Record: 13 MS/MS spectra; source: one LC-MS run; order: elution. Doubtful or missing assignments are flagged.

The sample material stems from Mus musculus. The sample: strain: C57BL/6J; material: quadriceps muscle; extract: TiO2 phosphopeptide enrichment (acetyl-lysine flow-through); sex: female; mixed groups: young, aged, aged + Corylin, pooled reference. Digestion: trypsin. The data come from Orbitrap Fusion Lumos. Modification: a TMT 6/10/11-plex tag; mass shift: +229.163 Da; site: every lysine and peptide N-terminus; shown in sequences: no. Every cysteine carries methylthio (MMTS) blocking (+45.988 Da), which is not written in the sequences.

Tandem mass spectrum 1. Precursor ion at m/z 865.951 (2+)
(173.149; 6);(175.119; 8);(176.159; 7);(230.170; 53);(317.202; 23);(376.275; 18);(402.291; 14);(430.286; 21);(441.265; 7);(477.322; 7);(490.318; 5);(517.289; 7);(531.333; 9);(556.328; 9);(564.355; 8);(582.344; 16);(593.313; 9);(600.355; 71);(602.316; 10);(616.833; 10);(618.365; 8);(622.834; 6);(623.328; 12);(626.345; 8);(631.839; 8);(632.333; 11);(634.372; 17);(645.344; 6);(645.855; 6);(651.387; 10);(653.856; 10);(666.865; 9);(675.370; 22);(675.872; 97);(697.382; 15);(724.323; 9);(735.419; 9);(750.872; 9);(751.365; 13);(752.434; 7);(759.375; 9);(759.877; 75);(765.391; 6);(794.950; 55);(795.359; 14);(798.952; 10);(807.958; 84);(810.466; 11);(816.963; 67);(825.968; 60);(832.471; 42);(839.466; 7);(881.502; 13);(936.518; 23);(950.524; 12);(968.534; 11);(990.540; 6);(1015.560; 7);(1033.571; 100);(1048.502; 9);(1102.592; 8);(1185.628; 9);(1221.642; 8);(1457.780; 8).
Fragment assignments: 1033.571 is y8, 600.355 is b4-H3PO4, 816.963 is precursor-H3PO4^2, 230.170 is whole tag, 317.202 is b1, 936.518 is y7, 430.286 is b2, 376.275 is y1, 402.291 is a2, 651.387 is y4, 531.333 is b3, 564.355 is y3, 1102.592 is y9-H3PO4, 752.434 is y5, 477.322 is y2, 517.289 is y8^2, 1015.560 is y8-H2O, 839.466 is y6
Possible peptides: {"SITS[Phospho]PPSTSSTK": "99%"}
Molecular formula: C65[13C]8H126N15[15N]2O28P
Matched intensity: 36%

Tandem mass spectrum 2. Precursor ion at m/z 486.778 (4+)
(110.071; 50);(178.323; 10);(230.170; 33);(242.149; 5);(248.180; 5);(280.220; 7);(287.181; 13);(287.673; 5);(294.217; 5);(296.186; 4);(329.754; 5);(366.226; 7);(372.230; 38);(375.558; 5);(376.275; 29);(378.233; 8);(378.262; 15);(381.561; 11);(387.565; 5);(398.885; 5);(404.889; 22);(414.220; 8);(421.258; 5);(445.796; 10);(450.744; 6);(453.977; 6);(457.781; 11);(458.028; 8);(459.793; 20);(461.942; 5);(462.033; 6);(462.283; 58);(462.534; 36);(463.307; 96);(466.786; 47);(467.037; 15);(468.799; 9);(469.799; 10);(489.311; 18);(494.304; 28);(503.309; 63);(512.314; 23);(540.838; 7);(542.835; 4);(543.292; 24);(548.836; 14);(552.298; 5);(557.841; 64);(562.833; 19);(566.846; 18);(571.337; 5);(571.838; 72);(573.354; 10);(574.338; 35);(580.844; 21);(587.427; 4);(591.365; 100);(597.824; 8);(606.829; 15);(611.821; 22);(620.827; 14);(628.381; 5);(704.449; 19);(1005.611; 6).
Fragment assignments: 591.365 is y3, 463.307 is y2, 571.838 is b6-H3PO4^2, 503.309 is b5-H3PO4^2, 462.283 is precursor-H3PO4^4, 110.071 is imm(H), 462.534 is precursor-H3PO4^4 13C, 574.338 is y3-NH3, 230.170 is whole tag, 376.275 is y1, 543.292 is b5-H2O^2, 611.821 is b6-H2O^2, 459.793 is b4-H3PO4^2, 704.449 is y4, 378.262 is b3-H3PO4^2, 620.827 is b6^2, 287.181 is y3-H2O^2, 573.354 is y3-H2O, 414.220 is b6^3, 1005.611 is b5-H3PO4, 294.217 is b1^2, 628.381 is b7-H3PO4^2, 242.149 is int IQ, 287.673 is y3-NH3^2, 421.258 is y5^2, 552.298 is b5^2, 587.427 is b1, 296.186 is y3^2
Possible peptides: {"KVS[Phospho]YSHIQSK": "98%"}
Molecular formula: C76[13C]12H146N18[15N]3O25P
Matched intensity: 60%

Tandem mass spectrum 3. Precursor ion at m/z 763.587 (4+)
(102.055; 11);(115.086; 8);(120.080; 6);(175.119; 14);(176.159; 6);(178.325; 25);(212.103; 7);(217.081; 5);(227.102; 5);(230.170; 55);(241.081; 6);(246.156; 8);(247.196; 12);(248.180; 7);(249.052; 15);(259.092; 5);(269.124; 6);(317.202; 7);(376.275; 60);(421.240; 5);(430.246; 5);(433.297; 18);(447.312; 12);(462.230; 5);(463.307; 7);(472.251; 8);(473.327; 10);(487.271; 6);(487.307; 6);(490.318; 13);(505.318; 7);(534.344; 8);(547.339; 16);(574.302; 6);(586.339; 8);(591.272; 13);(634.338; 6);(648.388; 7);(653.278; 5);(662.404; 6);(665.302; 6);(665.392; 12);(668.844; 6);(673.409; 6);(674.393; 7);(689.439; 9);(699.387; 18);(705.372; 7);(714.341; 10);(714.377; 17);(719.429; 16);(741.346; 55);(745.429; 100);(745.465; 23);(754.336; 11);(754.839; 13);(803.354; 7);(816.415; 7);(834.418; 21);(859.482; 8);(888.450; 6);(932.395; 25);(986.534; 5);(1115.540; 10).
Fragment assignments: 376.275 is y1, 230.170 is whole tag, 932.395 is b6, 834.418 is b6-H3PO4, 433.297 is y2, 547.339 is y4, 490.318 is y3, 102.055 is imm(E), 859.482 is y8, 212.103 is int PGG, 648.388 is y5, 803.354 is b5, 705.372 is b5-H3PO4, 120.080 is imm(F), 269.124 is int PGGG, 634.338 is b4-H3PO4, 487.271 is b3-H3PO4, 421.240 is y8-H2O^2, 430.246 is y8^2
Possible peptides: {"TSS[Phospho]FAEPGGGGGGGGGGPGGS[Phospho]ASGPGGTGGGK": "25%", "TS[Phospho]SFAEPGGGGGGGGGGPGGS[Phospho]ASGPGGTGGGK": "20%", "TSS[Phospho]FAEPGGGGGGGGGGPGGSAS[Phospho]GPGGTGGGK": "20%", "TS[Phospho]SFAEPGGGGGGGGGGPGGSAS[Phospho]GPGGTGGGK": "15%"}
The doubt is over which residue is modified.

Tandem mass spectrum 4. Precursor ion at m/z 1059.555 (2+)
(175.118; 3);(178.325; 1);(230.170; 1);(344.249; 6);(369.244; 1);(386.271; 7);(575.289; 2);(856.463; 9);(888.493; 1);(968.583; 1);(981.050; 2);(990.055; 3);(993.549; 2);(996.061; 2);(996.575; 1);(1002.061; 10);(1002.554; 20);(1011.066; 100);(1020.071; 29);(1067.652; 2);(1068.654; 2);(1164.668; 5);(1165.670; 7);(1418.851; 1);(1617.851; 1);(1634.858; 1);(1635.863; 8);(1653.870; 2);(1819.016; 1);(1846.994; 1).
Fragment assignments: 856.463 is y9, 1165.670 is b11-H3PO4 13C, 386.271 is b1, 1164.668 is b11-H3PO4, 175.118 is y1, 575.289 is y6, 230.170 is whole tag, 1634.858 is y19-H3PO4, 968.583 is a9, 996.575 is b9
Possible peptides: {"RPAGGSLGAVS[Phospho]PALSGGQAR": "90%"}
Molecular formula: C83[13C]4H150N28[15N]O30P
Matched intensity: 16%

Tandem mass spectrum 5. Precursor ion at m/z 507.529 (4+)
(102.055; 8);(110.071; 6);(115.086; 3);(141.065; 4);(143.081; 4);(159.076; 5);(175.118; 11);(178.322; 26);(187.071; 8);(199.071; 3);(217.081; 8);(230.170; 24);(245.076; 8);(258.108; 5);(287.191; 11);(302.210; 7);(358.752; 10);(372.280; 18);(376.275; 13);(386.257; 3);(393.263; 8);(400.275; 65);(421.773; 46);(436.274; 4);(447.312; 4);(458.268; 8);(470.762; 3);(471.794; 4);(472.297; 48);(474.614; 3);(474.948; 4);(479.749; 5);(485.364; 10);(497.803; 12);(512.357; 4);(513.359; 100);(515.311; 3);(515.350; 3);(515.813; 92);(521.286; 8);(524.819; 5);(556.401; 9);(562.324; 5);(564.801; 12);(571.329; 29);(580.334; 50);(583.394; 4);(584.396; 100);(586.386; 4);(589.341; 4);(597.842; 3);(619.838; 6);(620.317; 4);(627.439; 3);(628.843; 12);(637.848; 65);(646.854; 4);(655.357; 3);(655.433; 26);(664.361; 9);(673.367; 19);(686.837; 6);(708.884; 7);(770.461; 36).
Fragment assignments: 584.396 is b4, 513.359 is b3, 515.813 is y8-H3PO4^2, 400.275 is b2, 637.848 is y10-H3PO4^2, 580.334 is y9-H3PO4^2, 472.297 is y7-H3PO4^2, 421.773 is y6-H3PO4^2, 770.461 is b6, 655.433 is b5, 230.170 is whole tag, 673.367 is y11-H3PO4^2, 372.280 is a2, 564.801 is y8^2, 175.118 is y1, 287.191 is b1, 485.364 is a3, 358.752 is y4^2, 556.401 is a4, 102.055 is imm(E), 217.081 is int ES, 187.071 is int AD, 393.263 is y5-H3PO4^2, 245.076 is int DE, 521.286 is y7^2, 302.210 is y3^2, 708.884 is y12-H3PO4^2, 686.837 is y10^2, 159.076 is int TG, 258.108 is int AAD, 143.081 is int AA, 586.386 is y3-NH3, 620.317 is y9-H2O^2, 141.065 is int TG-H2O, 515.350 is y2-NH3, 627.439 is a5, 470.762 is y6^2, 115.086 is int AA-CO, 199.071 is int ES-H2O
Possible peptides: {"GILAADESTGS[Phospho]IAKR": "99%"}
Molecular formula: C78[13C]8H150N21[15N]2O30P
Matched intensity: 83%

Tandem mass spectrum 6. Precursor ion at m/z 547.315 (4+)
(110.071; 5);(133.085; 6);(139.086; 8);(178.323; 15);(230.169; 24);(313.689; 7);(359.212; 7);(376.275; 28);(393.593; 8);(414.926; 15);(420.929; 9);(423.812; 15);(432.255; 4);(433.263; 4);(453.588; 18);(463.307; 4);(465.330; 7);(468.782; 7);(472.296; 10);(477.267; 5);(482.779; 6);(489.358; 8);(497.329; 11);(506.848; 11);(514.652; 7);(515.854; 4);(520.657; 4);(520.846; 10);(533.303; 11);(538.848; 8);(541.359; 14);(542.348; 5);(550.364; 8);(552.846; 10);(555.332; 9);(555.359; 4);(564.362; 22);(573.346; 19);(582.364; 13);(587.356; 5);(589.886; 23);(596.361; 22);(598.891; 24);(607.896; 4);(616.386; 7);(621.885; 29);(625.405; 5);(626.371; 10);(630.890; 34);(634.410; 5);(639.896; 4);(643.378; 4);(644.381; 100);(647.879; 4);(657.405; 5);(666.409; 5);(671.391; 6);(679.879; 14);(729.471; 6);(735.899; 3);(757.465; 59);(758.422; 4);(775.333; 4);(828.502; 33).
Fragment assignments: 644.381 is b4, 757.465 is b5, 630.890 is y7-H3PO4^2, 828.502 is b6, 376.275 is y1, 230.169 is whole tag, 573.346 is b3, 453.588 is y7^3, 423.812 is y3^2, 679.879 is y7^2, 582.364 is y6-H3PO4^2, 497.329 is y4^2, 472.296 is b2, 626.371 is b4-H2O, 555.332 is b3-H2O, 538.848 is y5-H3PO4^2, 489.358 is y2, 359.212 is b1, 616.386 is a4, 465.330 is y4-CH4SO^2, 729.471 is a5, 666.409 is y8-H3PO4^2, 477.267 is y8^3, 647.879 is y7-CH4SO^2
Possible peptides: {"EITALAPST[Phospho]M[Oxidation]KIK": "85%", "EITALAPS[Phospho]TM[Oxidation]KIK": "10%"}
The doubt is over which residue is modified.
Molecular formula: C86[13C]12H172N18[15N]3O29PS
Matched intensity: 56%

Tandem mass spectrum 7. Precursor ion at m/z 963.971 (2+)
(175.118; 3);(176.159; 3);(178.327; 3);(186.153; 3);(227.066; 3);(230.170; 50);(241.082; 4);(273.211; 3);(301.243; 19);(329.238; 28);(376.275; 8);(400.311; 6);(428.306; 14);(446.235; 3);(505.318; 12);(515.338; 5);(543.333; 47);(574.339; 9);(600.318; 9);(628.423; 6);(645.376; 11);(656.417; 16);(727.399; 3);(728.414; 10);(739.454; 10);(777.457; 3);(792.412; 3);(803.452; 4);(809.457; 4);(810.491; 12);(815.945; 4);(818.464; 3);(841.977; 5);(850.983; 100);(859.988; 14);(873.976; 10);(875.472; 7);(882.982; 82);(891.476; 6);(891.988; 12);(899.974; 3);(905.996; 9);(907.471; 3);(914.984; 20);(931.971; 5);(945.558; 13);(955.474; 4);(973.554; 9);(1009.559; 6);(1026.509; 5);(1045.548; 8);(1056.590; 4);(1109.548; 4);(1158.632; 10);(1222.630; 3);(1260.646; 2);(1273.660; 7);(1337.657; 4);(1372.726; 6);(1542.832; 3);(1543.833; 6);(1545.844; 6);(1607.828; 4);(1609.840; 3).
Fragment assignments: 230.170 is whole tag, 543.333 is b3, 329.238 is b1, 914.984 is precursor-H3PO4^2, 301.243 is a1, 656.417 is b4, 428.306 is b2, 810.491 is b6-CH4SO, 505.318 is y2, 645.376 is y4-H3PO4, 739.454 is b5-CH4SO, 574.339 is y3-H3PO4, 973.554 is b7-CH4SO, 628.423 is a4, 400.311 is a2, 1026.509 is y7-H3PO4, 931.971 is precursor-CH4SO^2, 515.338 is a3, 803.452 is b5, 792.412 is y5-H3PO4
Possible peptides: {"VVDLM[Oxidation]AYM[Oxidation]AS[Phospho]KE": "99%"}
Molecular formula: C75[13C]8H138N15[15N]2O28PS2
Matched intensity: 41%

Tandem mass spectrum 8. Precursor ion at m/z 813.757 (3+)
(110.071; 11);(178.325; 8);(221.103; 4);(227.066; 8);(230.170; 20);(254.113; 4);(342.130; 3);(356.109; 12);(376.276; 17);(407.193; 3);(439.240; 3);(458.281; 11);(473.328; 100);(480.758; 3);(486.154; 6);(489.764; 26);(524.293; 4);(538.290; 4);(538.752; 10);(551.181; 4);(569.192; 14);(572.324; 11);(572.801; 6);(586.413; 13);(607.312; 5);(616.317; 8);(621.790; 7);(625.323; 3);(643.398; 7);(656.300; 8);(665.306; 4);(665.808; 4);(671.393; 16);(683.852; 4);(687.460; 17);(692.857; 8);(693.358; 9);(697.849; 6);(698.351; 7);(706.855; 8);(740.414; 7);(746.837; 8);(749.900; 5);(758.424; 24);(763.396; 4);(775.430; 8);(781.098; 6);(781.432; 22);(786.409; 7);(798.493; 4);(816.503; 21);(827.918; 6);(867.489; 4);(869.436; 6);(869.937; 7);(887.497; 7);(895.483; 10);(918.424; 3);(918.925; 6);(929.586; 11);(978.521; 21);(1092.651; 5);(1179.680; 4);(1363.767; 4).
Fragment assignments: 473.328 is y2, 489.764 is b7-H3PO4^2, 758.424 is b5, 978.521 is b7-H3PO4, 816.503 is y5, 230.170 is whole tag, 376.276 is y1, 687.460 is y4, 671.393 is b4, 586.413 is y3, 929.586 is y6, 458.281 is b2, 572.324 is b3, 110.071 is imm(H), 538.752 is b7^2, 895.483 is b6, 706.855 is b11-H3PO4^2, 746.837 is b11-H2O^2, 621.790 is b9-H2O^2, 740.414 is b5-H2O, 643.398 is a4, 827.918 is b13-H3PO4^2, 918.925 is b14-H2O^2 13C, 781.098 is precursor-H3PO4^3, 1092.651 is y7, 763.396 is b12-H3PO4^2, 798.493 is y5-H2O, 867.489 is a6, 1363.767 is y10, 1179.680 is y8, 665.808 is b10-H2O^2 13C, 538.290 is b8-H3PO4^2, 665.306 is b10-H2O^2, 439.240 is b6-H2O^2, 625.323 is b10-H3PO4^2, 918.424 is b14-H2O^2
Possible peptides: {"LDNVSHT[Phospho]PSSYIETLPK": "98%"}
Molecular formula: C100[13C]8H174N23[15N]2O36P
Matched intensity: 69%

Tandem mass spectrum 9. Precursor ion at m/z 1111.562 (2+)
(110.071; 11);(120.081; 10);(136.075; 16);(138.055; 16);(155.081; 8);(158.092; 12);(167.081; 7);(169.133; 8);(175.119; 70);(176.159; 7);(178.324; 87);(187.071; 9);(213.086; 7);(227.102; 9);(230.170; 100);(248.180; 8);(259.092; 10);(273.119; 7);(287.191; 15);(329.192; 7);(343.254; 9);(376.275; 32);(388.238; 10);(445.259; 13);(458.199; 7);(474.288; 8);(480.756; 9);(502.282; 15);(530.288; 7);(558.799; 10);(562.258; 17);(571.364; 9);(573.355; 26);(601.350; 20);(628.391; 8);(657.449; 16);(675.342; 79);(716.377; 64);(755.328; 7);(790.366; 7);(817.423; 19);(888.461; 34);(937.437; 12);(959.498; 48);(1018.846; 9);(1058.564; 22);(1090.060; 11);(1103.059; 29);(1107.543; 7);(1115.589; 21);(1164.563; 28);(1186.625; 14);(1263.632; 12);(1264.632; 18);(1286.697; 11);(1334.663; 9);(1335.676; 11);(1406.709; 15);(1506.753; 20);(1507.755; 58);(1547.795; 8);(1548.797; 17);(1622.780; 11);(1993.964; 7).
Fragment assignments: 230.170 is whole tag, 675.342 is y6, 175.119 is y1, 716.377 is b6, 959.498 is b9, 888.461 is b8, 1103.059 is precursor-NH3^2, 1164.563 is y11, 573.355 is a5, 1058.564 is b10, 1115.589 is b11, 1506.753 is y15, 601.350 is b5, 817.423 is b7, 562.258 is y5, 287.191 is b1, 502.282 is b4, 1186.625 is b12, 445.259 is b3, 937.437 is y8, 158.092 is y1-NH3, 1263.632 is y12, 1335.676 is y13 13C, 120.081 is imm(F), 388.238 is b2, 187.071 is int AD, 1334.663 is y13, 474.288 is a4, 1547.795 is b15, 273.119 is y2-NH3, 458.199 is y4-NH3, 1107.543 is y10, 790.366 is y7
Possible peptides: {"GTGGVDTAAVGAVFDISNADR": "99%"}
Molecular formula: C91[13C]4H153N26[15N]O34
Matched intensity: 63%

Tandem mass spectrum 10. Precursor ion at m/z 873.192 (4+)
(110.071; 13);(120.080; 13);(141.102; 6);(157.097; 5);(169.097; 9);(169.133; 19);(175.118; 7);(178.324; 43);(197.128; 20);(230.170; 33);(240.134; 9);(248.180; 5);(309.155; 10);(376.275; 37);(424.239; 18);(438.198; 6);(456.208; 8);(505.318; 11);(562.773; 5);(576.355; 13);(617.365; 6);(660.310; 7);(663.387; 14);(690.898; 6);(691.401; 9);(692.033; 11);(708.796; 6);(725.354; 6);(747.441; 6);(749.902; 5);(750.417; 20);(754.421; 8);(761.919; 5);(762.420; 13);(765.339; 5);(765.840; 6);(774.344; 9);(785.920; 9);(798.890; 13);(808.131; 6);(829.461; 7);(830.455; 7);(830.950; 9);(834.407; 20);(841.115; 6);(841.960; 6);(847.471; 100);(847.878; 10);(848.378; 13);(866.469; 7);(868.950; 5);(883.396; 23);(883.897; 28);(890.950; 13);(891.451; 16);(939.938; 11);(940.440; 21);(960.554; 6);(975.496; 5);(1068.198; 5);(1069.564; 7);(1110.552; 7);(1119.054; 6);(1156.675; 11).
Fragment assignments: 847.471 is y6, 376.275 is y1, 230.170 is whole tag, 883.897 is b13^2 13C, 883.396 is b13^2, 940.440 is b14^2 13C, 197.128 is int PV, 834.407 is b13-H3PO4^2, 750.417 is y5, 169.133 is int PV-CO, 424.239 is y6^2, 891.451 is b14-H3PO4^2 13C, 663.387 is y4, 576.355 is y3, 890.950 is b14-H3PO4^2, 848.378 is b12^2 13C, 120.080 is imm(F), 798.890 is b12-H3PO4^2, 1156.675 is y9, 939.938 is b14^2, 505.318 is y2, 847.878 is b12^2, 169.097 is int PA, 774.344 is b11^2, 240.134 is int PAA, 456.208 is int PAASE, 829.461 is y6-H2O, 141.102 is int PA-CO, 960.554 is y7, 725.354 is b11-H3PO4^2, 765.840 is b11-H2O^2 13C, 708.796 is b10-H2O^2, 562.773 is b8^2, 765.339 is b11-H2O^2
Possible peptides: {"RRGSGS[Phospho]VDET[Phospho]LFALPAASEPVIPSSAEK": "55%", "RRGS[Phospho]GSVDET[Phospho]LFALPAASEPVIPSSAEK": "30%", "RRGS[Phospho]GS[Phospho]VDETLFALPAASEPVIPSSAEK": "5%"}
The doubt is over which residue is modified.

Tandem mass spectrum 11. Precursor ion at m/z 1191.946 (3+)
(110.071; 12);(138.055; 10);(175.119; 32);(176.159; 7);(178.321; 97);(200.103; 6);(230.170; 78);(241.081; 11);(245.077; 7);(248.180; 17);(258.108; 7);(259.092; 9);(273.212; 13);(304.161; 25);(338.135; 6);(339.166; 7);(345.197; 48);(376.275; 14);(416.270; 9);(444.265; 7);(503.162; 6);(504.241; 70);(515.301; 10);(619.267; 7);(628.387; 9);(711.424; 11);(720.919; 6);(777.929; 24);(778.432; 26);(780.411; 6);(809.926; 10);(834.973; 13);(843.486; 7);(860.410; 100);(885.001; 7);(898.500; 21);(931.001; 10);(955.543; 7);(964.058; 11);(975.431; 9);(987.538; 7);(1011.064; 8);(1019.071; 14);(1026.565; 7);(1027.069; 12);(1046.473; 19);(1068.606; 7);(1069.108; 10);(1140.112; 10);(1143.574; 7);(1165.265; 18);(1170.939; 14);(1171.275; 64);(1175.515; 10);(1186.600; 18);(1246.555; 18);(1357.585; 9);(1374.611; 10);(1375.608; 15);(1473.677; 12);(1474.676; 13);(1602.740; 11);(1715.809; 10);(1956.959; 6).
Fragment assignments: 860.410 is y8, 230.170 is whole tag, 504.241 is y4, 175.119 is y1, 304.161 is y2, 1046.473 is y10, 1246.555 is y12, 1375.608 is y13 13C, 1474.676 is y14 13C, 1473.677 is y14, 1175.515 is y11, 1374.611 is y13, 975.431 is y9, 1357.585 is y13-NH3, 619.267 is y5, 258.108 is int ADA
Possible peptides: {"MVALMQEKNDLQLQVQAEADGLADAEER": "90%"}
Molecular formula: C145[13C]8H255N39[15N]2O52S2
Matched intensity: 39%

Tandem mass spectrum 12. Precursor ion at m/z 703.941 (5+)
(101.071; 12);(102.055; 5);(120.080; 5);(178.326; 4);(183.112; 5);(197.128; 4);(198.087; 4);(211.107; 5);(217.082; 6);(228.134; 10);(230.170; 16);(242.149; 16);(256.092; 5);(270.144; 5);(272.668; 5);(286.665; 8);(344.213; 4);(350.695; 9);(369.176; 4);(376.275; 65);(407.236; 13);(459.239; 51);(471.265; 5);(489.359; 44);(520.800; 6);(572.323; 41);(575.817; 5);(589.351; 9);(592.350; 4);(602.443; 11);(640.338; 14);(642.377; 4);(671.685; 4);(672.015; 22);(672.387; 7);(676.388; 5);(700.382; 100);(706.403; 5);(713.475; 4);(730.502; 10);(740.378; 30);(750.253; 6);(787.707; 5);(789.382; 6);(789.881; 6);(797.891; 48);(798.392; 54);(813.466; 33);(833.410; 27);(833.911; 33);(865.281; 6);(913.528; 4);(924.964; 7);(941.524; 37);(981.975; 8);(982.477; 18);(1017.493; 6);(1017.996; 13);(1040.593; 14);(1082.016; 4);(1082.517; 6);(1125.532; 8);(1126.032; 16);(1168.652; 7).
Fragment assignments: 700.382 is b4, 376.275 is y1, 798.392 is y11^2 13C, 459.239 is b2, 797.891 is y11^2, 489.359 is y2, 572.323 is b3, 941.524 is b6, 833.911 is y12^2 13C, 813.466 is b5, 740.378 is y10^2, 833.410 is y12^2, 982.477 is y15-H3PO4^2 13C, 242.149 is int LQ, 230.170 is whole tag, 1126.032 is y18-H3PO4^2 13C, 1040.593 is b7, 640.338 is y8^2, 1017.996 is y16-H3PO4^2 13C, 101.071 is imm(Q), 602.443 is y3, 730.502 is y4, 228.134 is int QV, 981.975 is y15-H3PO4^2, 1125.532 is y18-H3PO4^2, 1168.652 is b8, 672.387 is a4, 789.881 is y11-NH3^2 13C, 1017.493 is y16-H3PO4^2, 789.382 is y11-NH3^2, 217.082 is int SE, 1082.517 is y17-H3PO4^2 13C, 575.817 is y7^2, 102.055 is imm(E), 344.213 is b1, 913.528 is a6, 1082.016 is y17-H3PO4^2, 713.475 is y4-NH3
Possible peptides: {"NDLQLQVQSEADS[Phospho]LADAEERCDQLIK": "98%"}
Molecular formula: C137[13C]8H242N37[15N]2O55PS2
Matched intensity: 83%

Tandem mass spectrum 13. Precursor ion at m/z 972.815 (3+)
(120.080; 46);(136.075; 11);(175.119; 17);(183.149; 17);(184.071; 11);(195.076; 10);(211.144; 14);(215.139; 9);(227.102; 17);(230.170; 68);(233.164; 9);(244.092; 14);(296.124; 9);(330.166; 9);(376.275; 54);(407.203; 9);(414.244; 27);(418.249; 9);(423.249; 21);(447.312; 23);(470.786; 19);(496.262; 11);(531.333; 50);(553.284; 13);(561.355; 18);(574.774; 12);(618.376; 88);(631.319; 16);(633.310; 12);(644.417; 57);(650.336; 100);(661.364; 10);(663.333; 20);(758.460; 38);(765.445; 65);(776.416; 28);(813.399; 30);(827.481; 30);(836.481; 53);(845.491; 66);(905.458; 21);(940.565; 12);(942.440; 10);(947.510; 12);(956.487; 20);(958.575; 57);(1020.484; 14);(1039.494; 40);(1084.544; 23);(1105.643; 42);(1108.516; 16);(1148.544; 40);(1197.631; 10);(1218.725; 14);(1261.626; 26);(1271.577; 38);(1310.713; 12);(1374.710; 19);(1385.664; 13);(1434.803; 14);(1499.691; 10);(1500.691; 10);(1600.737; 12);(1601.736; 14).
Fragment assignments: 650.336 is y6, 230.170 is whole tag, 845.491 is b6, 958.575 is b7, 644.417 is b4, 531.333 is b3, 120.080 is imm(F), 1105.643 is b8, 1039.494 is y9, 758.460 is b5, 1271.577 is y11-H3PO4, 827.481 is b6-H2O, 813.399 is y7, 227.102 is int PE, 175.119 is y1, 1108.516 is y10-H3PO4, 1434.803 is b11, 1601.736 is y14-H3PO4 13C, 1218.725 is b9, 553.284 is y5, 940.565 is b7-H2O, 633.310 is y6-NH3, 1600.737 is y14-H3PO4, 136.075 is imm(Y), 496.262 is y4, 1500.691 is y13-H3PO4 13C, 942.440 is y8, 1499.691 is y13-H3PO4, 418.249 is b2, 407.203 is y7^2, 330.166 is int LTD, 215.139 is int TL
Possible peptides: {"STLINSLFLTDLYS[Phospho]PEYPGPSHR": "99%"}
Molecular formula: C127[13C]4H200N30[15N]O42P
Matched intensity: 54%